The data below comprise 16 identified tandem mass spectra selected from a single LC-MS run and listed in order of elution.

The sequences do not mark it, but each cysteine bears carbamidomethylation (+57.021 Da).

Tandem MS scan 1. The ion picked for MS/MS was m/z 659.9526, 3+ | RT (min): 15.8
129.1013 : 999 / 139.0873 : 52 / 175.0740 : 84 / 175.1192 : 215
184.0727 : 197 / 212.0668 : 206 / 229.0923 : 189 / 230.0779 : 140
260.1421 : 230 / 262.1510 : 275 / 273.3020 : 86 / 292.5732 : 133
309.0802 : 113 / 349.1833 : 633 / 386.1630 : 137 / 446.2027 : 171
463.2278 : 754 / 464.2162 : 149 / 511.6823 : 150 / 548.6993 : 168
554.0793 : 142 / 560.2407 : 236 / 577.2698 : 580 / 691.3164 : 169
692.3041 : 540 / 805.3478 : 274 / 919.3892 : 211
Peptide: MKNDLNNNNNDNNNSSR (90%)
Mods: none
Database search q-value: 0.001
Measured neutral mass: 1976.836 Da
Labelled peaks: 175.1192 [y1]; 262.1510 [y2]; 349.1833 [y3]; 463.2278 [y4]; 577.2698 [y5]; 691.3164 [y6]; 260.1421 [b2]; 446.2027 [y4-17]; 560.2407 [y5-17]; 229.0923 [int. NN]; 230.0779 [int. ND]

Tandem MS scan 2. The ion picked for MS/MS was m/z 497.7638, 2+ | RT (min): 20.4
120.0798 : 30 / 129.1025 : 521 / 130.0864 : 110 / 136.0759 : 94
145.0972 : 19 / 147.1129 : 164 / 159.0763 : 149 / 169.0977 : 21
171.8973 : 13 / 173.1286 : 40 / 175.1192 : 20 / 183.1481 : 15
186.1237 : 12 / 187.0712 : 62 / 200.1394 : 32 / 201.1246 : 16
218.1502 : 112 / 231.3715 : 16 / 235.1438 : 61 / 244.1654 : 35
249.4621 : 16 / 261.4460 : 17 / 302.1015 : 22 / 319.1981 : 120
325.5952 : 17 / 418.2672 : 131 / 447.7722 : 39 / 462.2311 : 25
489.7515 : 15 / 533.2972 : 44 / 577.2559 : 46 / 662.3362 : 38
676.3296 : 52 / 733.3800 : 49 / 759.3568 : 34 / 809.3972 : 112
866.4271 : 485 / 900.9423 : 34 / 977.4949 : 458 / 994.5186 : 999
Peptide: KGFEDVTAK (99%)
Mods: none
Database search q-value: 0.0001
Measured neutral mass: 993.513 Da
Labelled peaks: 147.1129 [y1]; 218.1502 [y2]; 319.1981 [y3]; 418.2672 [y4]; 533.2972 [y5]; 662.3362 [y6]; 809.3972 [y7]; 866.4271 [y8]; 186.1237 [b2]; 462.2311 [b4]; 676.3296 [b6]; 129.1025 [y1-18]; 130.0864 [y1-17]; 200.1394 [y2-18]; 201.1246 [y2-17]; 169.0977 [b2-17]; 994.5186 [parent]; 120.0798 [Imm-F]

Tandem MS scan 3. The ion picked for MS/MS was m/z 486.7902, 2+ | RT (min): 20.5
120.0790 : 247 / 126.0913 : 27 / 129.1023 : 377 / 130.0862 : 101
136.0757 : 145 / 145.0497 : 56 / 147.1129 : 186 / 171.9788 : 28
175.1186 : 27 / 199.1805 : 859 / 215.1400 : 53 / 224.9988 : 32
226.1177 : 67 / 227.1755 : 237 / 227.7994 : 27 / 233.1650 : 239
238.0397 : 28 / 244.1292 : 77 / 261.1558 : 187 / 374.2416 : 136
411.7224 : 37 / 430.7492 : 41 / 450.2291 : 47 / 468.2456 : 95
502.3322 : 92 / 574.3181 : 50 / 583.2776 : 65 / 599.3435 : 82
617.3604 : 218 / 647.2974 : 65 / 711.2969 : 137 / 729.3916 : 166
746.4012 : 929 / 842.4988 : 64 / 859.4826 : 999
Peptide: ILEDKINK (99%)
Mods: none
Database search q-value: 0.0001
Measured neutral mass: 971.566 Da
Labelled peaks: 147.1129 [y1]; 261.1558 [y2]; 374.2416 [y3]; 502.3322 [y4]; 617.3604 [y5]; 746.4012 [y6]; 859.4826 [y7]; 227.1755 [b2]; 599.3435 [b5]; 129.1023 [y1-18]; 130.0862 [y1-17]; 244.1292 [y2-17]; 729.3916 [y6-17]; 199.1805 [a2]

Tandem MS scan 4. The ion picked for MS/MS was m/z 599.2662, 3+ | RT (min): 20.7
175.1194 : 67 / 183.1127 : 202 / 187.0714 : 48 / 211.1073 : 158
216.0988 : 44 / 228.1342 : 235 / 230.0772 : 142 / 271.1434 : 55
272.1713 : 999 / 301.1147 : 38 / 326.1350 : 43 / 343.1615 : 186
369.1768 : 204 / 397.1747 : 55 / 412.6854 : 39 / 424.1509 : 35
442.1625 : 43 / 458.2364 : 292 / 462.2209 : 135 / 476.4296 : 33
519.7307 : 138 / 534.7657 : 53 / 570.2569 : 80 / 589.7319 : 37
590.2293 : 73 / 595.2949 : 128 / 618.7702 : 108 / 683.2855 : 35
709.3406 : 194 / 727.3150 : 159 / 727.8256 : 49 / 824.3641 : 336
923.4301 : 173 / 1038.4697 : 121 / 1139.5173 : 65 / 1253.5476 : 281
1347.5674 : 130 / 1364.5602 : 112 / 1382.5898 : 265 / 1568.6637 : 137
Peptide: LNDAENTDVDNHGEPR (99%)
Mods: none
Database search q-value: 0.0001
Measured neutral mass: 1794.777 Da
Labelled peaks: 175.1194 [y1]; 272.1713 [y2]; 458.2364 [y4]; 595.2949 [y5]; 709.3406 [y6]; 824.3641 [y7]; 412.6854 [y7(2+)]; 923.4301 [y8]; 462.2209 [y8(2+)]; 1038.4697 [y9]; 519.7307 [y9(2+)]; 1139.5173 [y10]; 570.2569 [y10(2+)]; 1253.5476 [y11]; 1382.5898 [y12]; 727.3150 [y13(2+)]; 1568.6637 [y14]; 228.1342 [b2]; 343.1615 [b3]; 618.7702 [y11-17(2+)]; 683.2855 [y12-17(2+)]; 211.1073 [b2-17]; 326.1350 [b3-17]; 397.1747 [b4-17]; 187.0714 [int. DA]; 216.0988 [int. NT]; 230.0772 [int. ND]; 301.1147 [int. NDA]

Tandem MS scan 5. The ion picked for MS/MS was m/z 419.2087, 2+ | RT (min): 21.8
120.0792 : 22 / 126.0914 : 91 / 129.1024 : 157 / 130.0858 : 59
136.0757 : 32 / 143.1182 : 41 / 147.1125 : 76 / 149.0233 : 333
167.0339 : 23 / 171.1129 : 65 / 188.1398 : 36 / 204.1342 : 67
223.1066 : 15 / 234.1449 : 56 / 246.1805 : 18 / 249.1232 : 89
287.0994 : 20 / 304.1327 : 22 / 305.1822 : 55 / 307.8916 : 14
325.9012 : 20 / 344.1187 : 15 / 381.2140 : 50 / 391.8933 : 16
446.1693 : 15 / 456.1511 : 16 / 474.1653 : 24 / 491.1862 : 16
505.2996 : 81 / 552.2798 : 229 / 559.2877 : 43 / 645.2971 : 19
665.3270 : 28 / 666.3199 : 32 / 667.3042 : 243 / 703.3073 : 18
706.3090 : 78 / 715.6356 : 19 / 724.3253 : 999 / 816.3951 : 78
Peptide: IGDGNFSK (99%)
Mods: none
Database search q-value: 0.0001
Measured neutral mass: 836.403 Da
Labelled peaks: 147.1125 [y1]; 234.1449 [y2]; 381.2140 [y3]; 552.2798 [y5]; 667.3042 [y6]; 724.3253 [y7]; 171.1129 [b2]; 129.1024 [y1-18]; 130.0858 [y1-17]; 706.3090 [y7-18]; 143.1182 [a2]; 287.0994 [int. DGN]; 344.1187 [int. GDGN]; 120.0792 [Imm-F]

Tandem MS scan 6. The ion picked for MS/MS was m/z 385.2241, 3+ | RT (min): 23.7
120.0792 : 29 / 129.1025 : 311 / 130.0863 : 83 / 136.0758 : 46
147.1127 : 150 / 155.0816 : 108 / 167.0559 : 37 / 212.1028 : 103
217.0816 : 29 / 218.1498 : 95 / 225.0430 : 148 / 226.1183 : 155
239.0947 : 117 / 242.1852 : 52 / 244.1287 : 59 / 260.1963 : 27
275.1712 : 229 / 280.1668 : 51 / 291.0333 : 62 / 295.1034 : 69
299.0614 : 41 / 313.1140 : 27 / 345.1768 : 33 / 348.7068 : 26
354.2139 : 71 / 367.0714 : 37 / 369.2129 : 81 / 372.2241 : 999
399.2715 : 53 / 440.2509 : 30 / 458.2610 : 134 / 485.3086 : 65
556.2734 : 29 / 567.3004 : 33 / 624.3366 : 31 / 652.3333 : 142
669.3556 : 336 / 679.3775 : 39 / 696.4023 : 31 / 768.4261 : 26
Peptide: LKTDPNLPGAK (99%)
Mods: none
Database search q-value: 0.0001
Measured neutral mass: 1152.650 Da
Labelled peaks: 147.1127 [y1]; 218.1498 [y2]; 275.1712 [y3]; 372.2241 [y4]; 485.3086 [y5]; 696.4023 [y7]; 348.7068 [y7(2+)]; 242.1852 [b2]; 458.2610 [b4]; 669.3556 [b6]; 440.2509 [b8(2+)]; 129.1025 [y1-18]; 130.0863 [y1-17]; 354.2139 [y4-18]; 679.3775 [y7-17]; 652.3333 [b6-17]; 155.0816 [int. PG]; 212.1028 [int. PN]; 217.0816 [int. TD]; 226.1183 [int. PGA]; 345.1768 [int. KTD]

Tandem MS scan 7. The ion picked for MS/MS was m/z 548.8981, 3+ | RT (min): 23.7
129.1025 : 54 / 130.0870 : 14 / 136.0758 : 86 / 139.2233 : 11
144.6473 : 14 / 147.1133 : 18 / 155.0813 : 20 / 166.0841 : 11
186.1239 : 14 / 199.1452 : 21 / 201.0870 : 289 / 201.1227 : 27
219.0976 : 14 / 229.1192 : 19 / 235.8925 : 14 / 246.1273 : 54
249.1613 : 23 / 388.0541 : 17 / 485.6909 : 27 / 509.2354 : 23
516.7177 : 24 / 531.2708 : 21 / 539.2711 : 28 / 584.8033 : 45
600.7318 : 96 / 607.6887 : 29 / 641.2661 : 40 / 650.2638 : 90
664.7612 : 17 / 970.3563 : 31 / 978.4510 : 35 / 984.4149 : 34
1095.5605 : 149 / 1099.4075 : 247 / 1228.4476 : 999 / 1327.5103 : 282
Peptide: YGSGSHDHEEEVVEA (90%)
Mods: none
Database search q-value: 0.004
Measured neutral mass: 1643.672 Da
Labelled peaks: 219.0976 [y2]; 970.3563 [b9]; 485.6909 [b9(2+)]; 1099.4075 [b10]; 1228.4476 [b11]; 1327.5103 [b12]; 201.0870 [y2-18]; 199.1452 [int. VV]; 201.1227 [int. EV-28]; 229.1192 [int. EV]; 136.0758 [Imm-Y]

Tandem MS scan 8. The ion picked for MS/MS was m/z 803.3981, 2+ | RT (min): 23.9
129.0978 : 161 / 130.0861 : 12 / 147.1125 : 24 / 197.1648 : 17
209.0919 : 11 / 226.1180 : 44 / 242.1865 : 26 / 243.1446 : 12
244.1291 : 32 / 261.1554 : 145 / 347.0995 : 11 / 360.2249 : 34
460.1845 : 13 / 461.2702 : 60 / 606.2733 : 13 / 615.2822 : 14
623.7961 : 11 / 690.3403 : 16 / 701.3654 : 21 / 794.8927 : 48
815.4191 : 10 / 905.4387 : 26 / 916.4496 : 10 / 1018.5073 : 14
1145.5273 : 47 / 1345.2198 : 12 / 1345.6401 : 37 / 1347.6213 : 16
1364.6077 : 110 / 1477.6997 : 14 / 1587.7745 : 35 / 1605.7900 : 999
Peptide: KIGCELNTNDTVNK (99%)
Mods: only the fixed ones
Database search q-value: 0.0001
Measured neutral mass: 1604.782 Da
Labelled peaks: 147.1125 [y1]; 261.1554 [y2]; 360.2249 [y3]; 461.2702 [y4]; 690.3403 [y6]; 905.4387 [y8]; 1018.5073 [y9]; 1364.6077 [y12]; 1477.6997 [y13]; 242.1865 [b2]; 701.3654 [b6]; 815.4191 [b7]; 916.4496 [b8]; 1145.5273 [b10]; 623.7961 [b11(2+)]; 1345.6401 [b12]; 130.0861 [y1-17]; 243.1446 [y2-18]; 244.1291 [y2-17]; 615.2822 [b11-17(2+)]; 794.8927 [parent-17(2+)]; 1605.7900 [parent]; 347.0995 [int. GCE]; 460.1845 [int. IGCE]

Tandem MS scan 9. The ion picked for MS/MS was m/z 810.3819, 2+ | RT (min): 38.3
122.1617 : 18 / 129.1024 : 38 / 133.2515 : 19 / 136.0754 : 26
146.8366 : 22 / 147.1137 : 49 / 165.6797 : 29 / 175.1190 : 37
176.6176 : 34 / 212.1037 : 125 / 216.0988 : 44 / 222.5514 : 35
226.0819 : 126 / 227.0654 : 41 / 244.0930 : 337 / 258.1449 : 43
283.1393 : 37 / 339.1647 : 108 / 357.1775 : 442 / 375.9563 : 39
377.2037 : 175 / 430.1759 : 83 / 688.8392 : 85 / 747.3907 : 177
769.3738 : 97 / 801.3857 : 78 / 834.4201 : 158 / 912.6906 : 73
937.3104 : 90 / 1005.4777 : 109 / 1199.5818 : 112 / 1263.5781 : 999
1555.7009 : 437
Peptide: QDLPNAM[Oxidation]SAAEVTEK (90%)
Mods: oxidation on M7
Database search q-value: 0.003
Measured neutral mass: 1618.749 Da
Labelled peaks: 147.1137 [y1]; 377.2037 [y3]; 747.3907 [y7]; 834.4201 [y8]; 1263.5781 [y12]; 688.8392 [y13(2+)]; 244.0930 [b2]; 357.1775 [b3]; 129.1024 [y1-18]; 258.1449 [y2-18]; 226.0819 [b2-18]; 227.0654 [b2-17]; 339.1647 [b3-18]; 216.0988 [a2]; 801.3857 [parent-18(2+)]; 212.1037 [int. PN]; 283.1393 [int. PNA]; 430.1759 [int. PNAM[Oxidation]]

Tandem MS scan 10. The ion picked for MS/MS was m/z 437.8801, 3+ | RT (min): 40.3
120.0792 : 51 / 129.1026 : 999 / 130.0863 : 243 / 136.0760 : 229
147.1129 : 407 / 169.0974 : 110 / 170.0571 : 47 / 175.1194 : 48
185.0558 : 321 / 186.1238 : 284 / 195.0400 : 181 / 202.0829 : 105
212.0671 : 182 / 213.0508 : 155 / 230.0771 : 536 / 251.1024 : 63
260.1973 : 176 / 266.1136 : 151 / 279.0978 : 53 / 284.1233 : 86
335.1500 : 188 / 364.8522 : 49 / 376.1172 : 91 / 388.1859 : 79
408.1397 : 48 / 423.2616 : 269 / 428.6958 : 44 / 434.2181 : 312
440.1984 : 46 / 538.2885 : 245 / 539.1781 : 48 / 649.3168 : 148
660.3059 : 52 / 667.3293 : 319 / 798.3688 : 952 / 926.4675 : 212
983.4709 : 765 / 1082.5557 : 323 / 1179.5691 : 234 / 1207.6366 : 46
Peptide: DNVGKMEDYIK (99%)
Mods: none
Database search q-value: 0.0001
Measured neutral mass: 1310.618 Da
Labelled peaks: 147.1129 [y1]; 260.1973 [y2]; 423.2616 [y3]; 538.2885 [y4]; 667.3293 [y5]; 798.3688 [y6]; 926.4675 [y7]; 1082.5557 [y9]; 230.0771 [b2]; 129.1026 [y1-18]; 130.0863 [y1-17]; 649.3168 [y5-18]; 1179.5691 [y10-17]; 212.0671 [b2-18]; 213.0508 [b2-17]; 202.0829 [a2]; 186.1238 [int. GK]; 251.1024 [int. DY-28]; 279.0978 [int. DY]; 376.1172 [int. MED]; 408.1397 [int. EDY]; 539.1781 [int. MEDY]; 136.0760 [Imm-Y]

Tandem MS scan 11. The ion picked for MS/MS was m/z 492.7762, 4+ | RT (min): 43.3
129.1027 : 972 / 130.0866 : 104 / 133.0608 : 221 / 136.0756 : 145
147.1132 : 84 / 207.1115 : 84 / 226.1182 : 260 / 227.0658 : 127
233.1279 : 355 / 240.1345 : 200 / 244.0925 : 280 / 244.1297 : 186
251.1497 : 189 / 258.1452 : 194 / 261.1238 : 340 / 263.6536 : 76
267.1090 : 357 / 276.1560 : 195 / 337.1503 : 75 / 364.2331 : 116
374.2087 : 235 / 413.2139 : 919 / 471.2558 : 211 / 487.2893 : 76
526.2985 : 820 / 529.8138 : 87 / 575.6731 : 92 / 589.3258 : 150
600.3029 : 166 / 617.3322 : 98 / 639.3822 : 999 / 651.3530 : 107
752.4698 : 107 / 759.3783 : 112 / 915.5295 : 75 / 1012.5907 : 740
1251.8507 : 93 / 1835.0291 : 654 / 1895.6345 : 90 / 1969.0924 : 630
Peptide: DQKVELDKPYILIHEK (99%)
Mods: none
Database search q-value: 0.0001
Measured neutral mass: 1967.076 Da
Labelled peaks: 147.1132 [y1]; 276.1560 [y2]; 413.2139 [y3]; 207.1115 [y3(2+)]; 526.2985 [y4]; 263.6536 [y4(2+)]; 639.3822 [y5]; 752.4698 [y6]; 915.5295 [y7]; 1012.5907 [y8]; 575.6731 [y14(3+)]; 244.0925 [b2]; 471.2558 [b4]; 600.3029 [b5]; 129.1027 [y1-18]; 130.0866 [y1-17]; 258.1452 [y2-18]; 1835.0291 [y15-18]; 227.0658 [b2-17]; 233.1279 [int. PY-28]; 244.1297 [int. DK]; 251.1497 [int. IH]; 261.1238 [int. PY]; 267.1090 [int. HE]; 364.2331 [int. LIH]; 374.2087 [int. PYI]; 487.2893 [int. PYIL]; 136.0756 [Imm-Y]

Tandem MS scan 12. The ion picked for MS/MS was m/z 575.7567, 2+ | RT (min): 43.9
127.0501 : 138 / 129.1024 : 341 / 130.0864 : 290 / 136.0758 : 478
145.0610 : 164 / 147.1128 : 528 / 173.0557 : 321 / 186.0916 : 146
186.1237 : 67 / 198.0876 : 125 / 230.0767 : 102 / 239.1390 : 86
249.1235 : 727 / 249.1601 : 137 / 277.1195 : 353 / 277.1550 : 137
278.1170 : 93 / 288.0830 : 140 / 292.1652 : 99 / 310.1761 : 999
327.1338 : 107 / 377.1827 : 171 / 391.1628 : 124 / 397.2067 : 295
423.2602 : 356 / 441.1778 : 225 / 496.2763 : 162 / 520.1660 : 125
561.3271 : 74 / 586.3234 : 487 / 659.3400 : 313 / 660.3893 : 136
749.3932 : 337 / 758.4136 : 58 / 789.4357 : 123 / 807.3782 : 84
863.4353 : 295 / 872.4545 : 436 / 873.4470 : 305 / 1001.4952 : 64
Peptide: DGDNYYIYK (99%)
Mods: none
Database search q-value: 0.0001
Measured neutral mass: 1149.499 Da
Labelled peaks: 147.1128 [y1]; 310.1761 [y2]; 423.2602 [y3]; 586.3234 [y4]; 749.3932 [y5]; 863.4353 [y6]; 173.0557 [b2]; 288.0830 [b3]; 129.1024 [y1-18]; 130.0864 [y1-17]; 292.1652 [y2-18]; 145.0610 [a2]; 230.0767 [int. DN]; 249.1601 [int. YI-28]; 277.1550 [int. YI]; 327.1338 [int. YY]; 441.1778 [int. NYY]; 136.0758 [Imm-Y]

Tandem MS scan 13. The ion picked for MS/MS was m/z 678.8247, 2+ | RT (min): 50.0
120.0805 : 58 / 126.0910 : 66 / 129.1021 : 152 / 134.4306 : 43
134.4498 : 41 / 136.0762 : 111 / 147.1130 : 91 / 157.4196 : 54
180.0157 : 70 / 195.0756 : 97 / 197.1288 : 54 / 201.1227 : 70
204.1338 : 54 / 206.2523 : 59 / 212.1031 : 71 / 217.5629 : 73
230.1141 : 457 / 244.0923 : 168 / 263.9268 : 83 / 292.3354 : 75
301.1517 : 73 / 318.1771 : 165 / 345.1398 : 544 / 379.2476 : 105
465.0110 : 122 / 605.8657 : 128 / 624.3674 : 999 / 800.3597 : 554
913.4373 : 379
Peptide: TQDVIGYDFNGK (99%)
Mods: none
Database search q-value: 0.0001
Measured neutral mass: 1355.635 Da
Labelled peaks: 147.1130 [y1]; 204.1338 [y2]; 318.1771 [y3]; 800.3597 [y7]; 913.4373 [y8]; 230.1141 [b2]; 345.1398 [b3]; 129.1021 [y1-18]; 301.1517 [y3-17]; 212.1031 [b2-18]; 244.0923 [int. QD]; 120.0805 [Imm-F]; 136.0762 [Imm-Y]

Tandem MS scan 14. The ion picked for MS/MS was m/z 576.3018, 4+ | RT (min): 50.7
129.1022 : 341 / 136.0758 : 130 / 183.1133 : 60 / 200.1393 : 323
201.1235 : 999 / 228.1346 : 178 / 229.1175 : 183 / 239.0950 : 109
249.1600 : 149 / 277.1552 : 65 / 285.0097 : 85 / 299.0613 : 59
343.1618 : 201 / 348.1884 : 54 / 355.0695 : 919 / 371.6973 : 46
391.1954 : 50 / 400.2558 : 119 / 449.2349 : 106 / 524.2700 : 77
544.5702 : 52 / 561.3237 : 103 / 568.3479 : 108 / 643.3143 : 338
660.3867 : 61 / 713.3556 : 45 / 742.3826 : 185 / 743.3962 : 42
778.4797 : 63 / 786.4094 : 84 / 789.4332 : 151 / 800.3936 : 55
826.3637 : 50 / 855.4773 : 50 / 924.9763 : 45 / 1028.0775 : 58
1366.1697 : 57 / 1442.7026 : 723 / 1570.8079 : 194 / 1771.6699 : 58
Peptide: DINIYIKPGTTCALVGHTGSGK (90%)
Mods: only the fixed ones
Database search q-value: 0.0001
Measured neutral mass: 2301.178 Da
Labelled peaks: 348.1884 [y4]; 449.2349 [y5]; 643.3143 [y7]; 742.3826 [y8]; 371.6973 [y8(2+)]; 855.4773 [y9]; 1442.7026 [y15]; 1570.8079 [y16]; 524.2700 [y16(3+)]; 229.1175 [b2]; 343.1618 [b3]; 129.1022 [y1-18]; 201.1235 [a2]; 200.1393 [int. IN-28]; 228.1346 [int. IN]; 249.1600 [int. IY-28]; 277.1552 [int. IY]; 391.1954 [int. NIY]; 136.0758 [Imm-Y]

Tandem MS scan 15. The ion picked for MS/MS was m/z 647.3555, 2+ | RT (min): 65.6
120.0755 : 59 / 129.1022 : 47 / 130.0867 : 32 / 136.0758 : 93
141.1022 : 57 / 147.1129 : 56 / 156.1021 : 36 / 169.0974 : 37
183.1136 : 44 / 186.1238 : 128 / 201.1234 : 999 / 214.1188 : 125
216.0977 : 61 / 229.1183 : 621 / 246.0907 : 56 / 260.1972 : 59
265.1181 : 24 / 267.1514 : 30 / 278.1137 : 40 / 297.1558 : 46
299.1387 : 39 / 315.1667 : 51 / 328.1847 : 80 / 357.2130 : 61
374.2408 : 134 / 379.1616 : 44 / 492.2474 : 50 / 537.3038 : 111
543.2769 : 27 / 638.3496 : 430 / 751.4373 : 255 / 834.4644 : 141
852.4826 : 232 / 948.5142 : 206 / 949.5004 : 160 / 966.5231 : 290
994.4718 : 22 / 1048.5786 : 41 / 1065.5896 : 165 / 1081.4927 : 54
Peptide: DIVNTITYNLK (99%)
Mods: none
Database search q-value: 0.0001
Measured neutral mass: 1292.696 Da
Labelled peaks: 147.1129 [y1]; 260.1972 [y2]; 374.2408 [y3]; 537.3038 [y4]; 638.3496 [y5]; 751.4373 [y6]; 852.4826 [y7]; 966.5231 [y8]; 1065.5896 [y9]; 229.1183 [b2]; 328.1847 [b3]; 543.2769 [b5]; 129.1022 [y1-18]; 130.0867 [y1-17]; 357.2130 [y3-17]; 834.4644 [y7-18]; 948.5142 [y8-18]; 949.5004 [y8-17]; 1048.5786 [y9-17]; 201.1234 [a2]; 186.1238 [int. VN-28]; 214.1188 [int. VN]; 216.0977 [int. NT]; 265.1181 [int. TY]; 278.1137 [int. YN]; 297.1558 [int. VNT-18]; 315.1667 [int. VNT]; 379.1616 [int. TYN]; 492.2474 [int. ITYN]; 136.0758 [Imm-Y]

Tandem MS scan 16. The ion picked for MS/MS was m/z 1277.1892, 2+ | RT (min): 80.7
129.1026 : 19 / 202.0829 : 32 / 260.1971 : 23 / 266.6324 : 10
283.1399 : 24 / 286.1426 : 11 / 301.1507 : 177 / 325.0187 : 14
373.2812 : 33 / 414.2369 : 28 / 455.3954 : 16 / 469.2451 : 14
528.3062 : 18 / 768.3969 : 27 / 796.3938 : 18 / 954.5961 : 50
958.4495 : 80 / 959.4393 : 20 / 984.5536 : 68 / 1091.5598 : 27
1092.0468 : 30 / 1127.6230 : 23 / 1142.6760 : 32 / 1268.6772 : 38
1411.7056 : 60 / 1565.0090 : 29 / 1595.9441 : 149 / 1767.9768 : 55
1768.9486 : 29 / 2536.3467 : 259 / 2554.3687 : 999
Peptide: NSVIGDTVGDPLKDTSGPSLNILIK (90%)
Mods: none
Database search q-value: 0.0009
Measured neutral mass: 2552.364 Da
Labelled peaks: 260.1971 [y2]; 373.2812 [y3]; 954.5961 [y9]; 1142.6760 [y11]; 1595.9441 [y15]; 1767.9768 [y17]; 984.5536 [y19(2+)]; 202.0829 [b2]; 301.1507 [b3]; 414.2369 [b4]; 958.4495 [b10]; 1411.7056 [b14]; 129.1026 [y1-18]; 283.1399 [b3-18]; 768.3969 [b8-18]; 1268.6772 [parent-17(2+)]; 286.1426 [int. IGD]

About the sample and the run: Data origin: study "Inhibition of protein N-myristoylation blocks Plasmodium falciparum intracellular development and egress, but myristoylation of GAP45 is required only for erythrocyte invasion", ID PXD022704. The analysed material came from Plasmodium falciparum 3D7. Saponin-lysed parasites; YnMyr-labelled proteins clicked to AzTB biotin, neutravidin-enriched, reduced, alkylated, on-bead trypsin digested, StageTip desalted; nanoLC C18 50 cm, Q Exactive DDA HCD, label-free quantification. Conditions of this sample: strain: 3D7; material: schizont-stage parasites (saponin-lysed infected erythrocytes); treatment: vehicle (DMSO); time: 11 hours labelling, 34 to 45 hours post-invasion; medium: RPMI 1640 with Albumax II; extract: YnMyr-labelled proteins, neutravidin enriched. Proteolytic enzyme: trypsin. MS used: Q Exactive.